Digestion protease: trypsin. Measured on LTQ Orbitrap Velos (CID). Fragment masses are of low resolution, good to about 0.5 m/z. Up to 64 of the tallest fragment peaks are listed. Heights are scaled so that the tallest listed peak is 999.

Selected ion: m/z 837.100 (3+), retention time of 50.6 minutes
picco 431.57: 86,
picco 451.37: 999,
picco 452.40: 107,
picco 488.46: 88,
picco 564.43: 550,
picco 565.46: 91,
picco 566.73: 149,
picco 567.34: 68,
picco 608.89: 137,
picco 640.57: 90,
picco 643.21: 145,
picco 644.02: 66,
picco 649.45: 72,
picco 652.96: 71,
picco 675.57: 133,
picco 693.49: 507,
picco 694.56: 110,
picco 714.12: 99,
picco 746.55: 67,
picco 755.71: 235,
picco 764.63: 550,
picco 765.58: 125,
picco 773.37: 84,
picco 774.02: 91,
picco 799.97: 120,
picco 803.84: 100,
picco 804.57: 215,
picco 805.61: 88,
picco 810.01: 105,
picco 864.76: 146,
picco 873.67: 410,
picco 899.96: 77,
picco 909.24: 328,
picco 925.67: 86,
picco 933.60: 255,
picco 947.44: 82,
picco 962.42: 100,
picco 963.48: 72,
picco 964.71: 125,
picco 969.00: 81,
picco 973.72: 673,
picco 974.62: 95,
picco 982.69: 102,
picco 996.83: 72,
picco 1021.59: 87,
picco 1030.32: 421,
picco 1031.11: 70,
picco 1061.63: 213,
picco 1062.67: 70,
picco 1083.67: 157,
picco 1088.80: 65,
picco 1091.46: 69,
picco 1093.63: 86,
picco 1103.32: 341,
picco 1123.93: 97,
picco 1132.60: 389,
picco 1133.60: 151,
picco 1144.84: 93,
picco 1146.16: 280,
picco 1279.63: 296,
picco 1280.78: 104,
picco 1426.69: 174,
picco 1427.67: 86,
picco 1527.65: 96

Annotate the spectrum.
- y1 +K[iTRAQ8plex], 451.37
- y2 +I, 564.43
- y3 +E, 693.49
- y6 +M[Oxidation]AA, 982.69
- y7 +T, 1083.67
- b5, 804.57
- b6 +E, 933.60
- b7 +Q, 1061.63
- b8 +A, 1132.60
- b8++, 566.73
- b9 +F, 1279.63
- b9++, 640.57
- b10 +M[Oxidation], 1426.69
- b10++, 714.12
- b11 +T, 1527.65
- b13++ +M[Oxidation]A, 873.67
- b14++ +A, 909.24
- b15++ +E, 973.72
- b16++ +I, 1030.32
- y3-H2O, 675.57
- y4-H2O, 746.55
- b14-H2O++, 899.96
- y4 or b11++, 764.63
- y1 iso1, 452.40
- y2 iso1, 565.46
- y3 iso1, 694.56
- b5 iso1, 805.61
- b7 iso1, 1062.67
- b8 iso1, 1133.60
- b9 iso1, 1280.78
- b10 iso1, 1427.67

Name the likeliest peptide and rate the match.
[iTRAQ8plex]-NATNVEQAFM[Oxidation]TM[Oxidation]AAEIK[iTRAQ8plex]
Match confidence: 95%
Next best: none in contention